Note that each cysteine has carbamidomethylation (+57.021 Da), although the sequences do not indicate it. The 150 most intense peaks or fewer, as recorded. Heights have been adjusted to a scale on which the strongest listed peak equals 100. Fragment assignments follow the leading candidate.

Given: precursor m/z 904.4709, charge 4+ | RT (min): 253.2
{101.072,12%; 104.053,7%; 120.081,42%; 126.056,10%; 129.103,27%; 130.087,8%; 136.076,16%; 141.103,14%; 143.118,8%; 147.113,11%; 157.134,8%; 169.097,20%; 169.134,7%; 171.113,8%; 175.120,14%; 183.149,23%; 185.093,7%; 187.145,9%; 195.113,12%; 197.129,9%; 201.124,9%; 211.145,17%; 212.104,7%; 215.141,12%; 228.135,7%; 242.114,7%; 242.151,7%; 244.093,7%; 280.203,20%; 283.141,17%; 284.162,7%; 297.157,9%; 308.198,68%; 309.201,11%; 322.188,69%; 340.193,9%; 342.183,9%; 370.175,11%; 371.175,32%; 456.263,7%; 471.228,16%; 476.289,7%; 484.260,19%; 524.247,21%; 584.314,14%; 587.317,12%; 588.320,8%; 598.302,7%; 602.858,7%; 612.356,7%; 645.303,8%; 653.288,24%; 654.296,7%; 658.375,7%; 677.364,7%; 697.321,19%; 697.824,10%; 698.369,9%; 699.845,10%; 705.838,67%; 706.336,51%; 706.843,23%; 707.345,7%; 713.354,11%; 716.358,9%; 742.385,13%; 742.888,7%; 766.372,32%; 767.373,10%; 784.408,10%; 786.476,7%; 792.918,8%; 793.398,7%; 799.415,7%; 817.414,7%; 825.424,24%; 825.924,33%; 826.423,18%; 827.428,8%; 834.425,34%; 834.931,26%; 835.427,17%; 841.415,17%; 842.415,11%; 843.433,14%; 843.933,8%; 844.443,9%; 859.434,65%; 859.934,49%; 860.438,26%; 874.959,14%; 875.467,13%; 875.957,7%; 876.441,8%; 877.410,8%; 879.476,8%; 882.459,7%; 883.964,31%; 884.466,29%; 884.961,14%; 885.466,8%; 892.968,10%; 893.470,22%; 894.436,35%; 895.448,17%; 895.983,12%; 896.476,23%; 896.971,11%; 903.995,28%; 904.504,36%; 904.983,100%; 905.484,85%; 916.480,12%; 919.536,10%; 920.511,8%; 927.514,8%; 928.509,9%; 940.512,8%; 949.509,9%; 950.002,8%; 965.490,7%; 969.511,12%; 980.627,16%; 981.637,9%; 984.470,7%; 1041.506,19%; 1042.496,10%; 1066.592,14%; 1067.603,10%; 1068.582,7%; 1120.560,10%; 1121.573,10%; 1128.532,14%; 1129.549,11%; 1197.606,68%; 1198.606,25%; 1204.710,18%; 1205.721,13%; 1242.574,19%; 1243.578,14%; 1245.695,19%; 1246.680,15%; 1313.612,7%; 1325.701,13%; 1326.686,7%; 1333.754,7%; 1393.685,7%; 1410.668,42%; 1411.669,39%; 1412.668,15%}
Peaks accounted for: 175.120 y1 +R; 322.188 y2 +F; 524.247 y4 +SD; 653.288 y5 +E; 766.372 y6 +L; 894.436 y7 +Q; 1041.506 y8 +F; 1128.532 y9 +S; 1242.574 y10 +N; 1313.612 y11 +A; 1410.668 y12 +P; 705.838 y12(2+); 859.434 y15(2+) +PPI; 342.183 b3 +MPI; 471.228 b4 +E; 584.314 b5 +I; 713.354 b6 +E; 841.415 b7 +Q; 969.511 b8 +K; 742.385 b13(2+); 792.918 b14(2+) +T; 843.433 b15(2+) +T; 892.968 b16(2+) +V; 949.509 b17(2+) +L; 877.410 y7-NH3; 697.321 y12-NH3(2+); 834.425 b15-H2O(2+); 883.964 b16-H2O(2+); 940.512 b17-H2O(2+); 141.103 int PA-CO; 169.097 int PA; 183.149 int PI-CO; 195.113 int PP; 201.124 int TV; 211.145 int PI; 242.151 int QL; 283.141 int PAN; 297.157 int PAQ; 308.198 int LPP; 370.175 int PANS; 476.289 int PPIPA; 645.303 int PANSFQ; 101.072 Imm-Q; 104.053 Imm-M; 120.081 Imm-F; 309.201 int LPP isotope; 654.296 y5 isotope; 697.824 y12-NH3(2+) isotope; 706.336 y12(2+) isotope; 706.843 y12(2+) 2nd isotope; 707.345 y12(2+) 3rd isotope; 742.888 b13(2+) isotope; 767.373 y6 isotope; 834.931 b15-H2O(2+) isotope; 835.427 b15-H2O(2+) 2nd isotope; 842.415 b7 isotope; 843.933 b15(2+) isotope; 859.934 y15(2+) isotope; 860.438 y15(2+) 2nd isotope; 884.466 b16-H2O(2+) isotope; 884.961 b16-H2O(2+) 2nd isotope; 885.466 b16-H2O(2+) 3rd isotope; 1243.578 y10 isotope; 1411.669 y12 isotope; 1412.668 y12 2nd isotope
First choice: MPIEIEQKPAQFATTVLPPIPANSFQLESDFR
Estimated confidence: near certain, 99%
PTMs: none
Molecular formula: C165H256N40O49S
Monoisotopic mass: 3613.8491 Da
Mass error: +1.5 ppm
Matched intensity: 52%
Bonds covered: 22 of 31
Protein's organism: Homo sapiens
Measured neutral mass: 3613.854 Da

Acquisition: Derived from Homo sapiens. Sample details: material: cell line; strain: PEO1. Protein cleavage by trypsin. The fragments were produced by HCD.